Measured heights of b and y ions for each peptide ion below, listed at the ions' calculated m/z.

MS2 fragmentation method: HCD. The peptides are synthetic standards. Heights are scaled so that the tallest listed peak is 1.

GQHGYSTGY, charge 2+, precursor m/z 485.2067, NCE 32
182.08(1.00) = y1
239.10(0.48) = y2
323.15(0.14) = b3
340.15(0.06) = y3
380.17(0.18) = b4
427.18(0.04) = y4
543.23(0.22) = b5
630.26(0.09) = b6
731.31(0.05) = b7
788.33(0.13) = b8

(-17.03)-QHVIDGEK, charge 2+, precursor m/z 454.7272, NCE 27
147.11(0.16) = y1
249.10(1.00) = b2
276.16(0.02) = y2
333.18(0.31) = y3
348.17(0.55) = b3
399.21(0.04) = y7(2+)
448.20(0.34) = y4
461.25(0.10) = b4
561.29(0.36) = y5
576.28(0.11) = b5
633.30(0.03) = b6
660.36(0.26) = y6
762.34(0.03) = b7

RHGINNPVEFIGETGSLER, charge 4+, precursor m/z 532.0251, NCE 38
175.12(0.36) = y1
209.13(0.01) = y3(2+)
289.66(0.10) = b5(2+)
294.17(0.06) = b2
304.16(0.15) = y2
331.68(0.03) = y6(2+)
346.68(0.83) = b6(2+)
351.19(0.09) = b3
395.21(0.59) = b7(2+)
417.25(0.21) = y3
444.74(0.27) = b8(2+)
464.27(0.13) = b4
504.28(0.31) = y4
509.26(0.77) = b9(2+)
561.30(0.92) = y5
578.32(0.20) = b5
582.80(0.22) = b10(2+)
639.34(0.04) = b11(2+)
662.35(0.65) = y6
667.85(0.05) = b12(2+)
692.36(1.00) = b6
774.39(0.03) = y14(2+)
791.39(0.12) = y7
831.41(0.20) = y15(2+)
848.41(0.65) = y8
888.48(0.10) = b8
961.49(0.05) = y9
1017.52(0.33) = b9
1164.59(0.08) = b10

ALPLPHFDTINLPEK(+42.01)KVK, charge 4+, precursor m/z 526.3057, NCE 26
147.11(0.02) = y1
185.13(0.23) = b2
385.74(0.22) = y6(2+)
442.28(0.03) = y7(2+)
499.31(0.04) = y8(2+)
537.63(0.06) = y13(3+)
544.38(0.02) = y4
569.99(0.92) = y14(3+)
606.37(0.04) = y10(2+)
607.68(0.07) = y15(3+)
640.03(1.00) = y16(3+)
663.89(0.04) = y11(2+)
673.42(0.03) = y5
737.42(0.09) = y12(2+)
770.48(0.41) = y6
805.95(0.05) = y13(2+)
854.48(0.70) = y14(2+)
883.56(0.03) = y7
911.02(0.01) = y15(2+)
997.60(0.06) = y8

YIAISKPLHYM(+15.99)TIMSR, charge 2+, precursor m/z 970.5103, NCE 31
175.12(0.03) = y1
277.15(0.63) = b2
348.19(1.00) = b3
393.19(0.06) = y3
461.28(0.06) = b4
506.28(0.04) = y4
527.74(0.03) = y8(2+)
548.31(0.04) = b5
607.32(0.04) = y5
632.81(0.21) = y10(2+)
676.40(0.06) = b6
696.86(0.13) = y11(2+)
740.38(0.10) = y12(2+)
754.36(0.04) = y6
796.92(0.09) = y13(2+)
832.44(0.18) = y14(2+)
888.98(0.03) = y15(2+)
917.42(0.09) = y7
1023.60(0.04) = b9
1054.48(0.10) = y8
1167.56(0.03) = y9
1264.62(0.78) = y10
1392.71(0.06) = y11
1479.74(0.18) = y12
1592.83(0.01) = y13
1663.87(0.06) = y14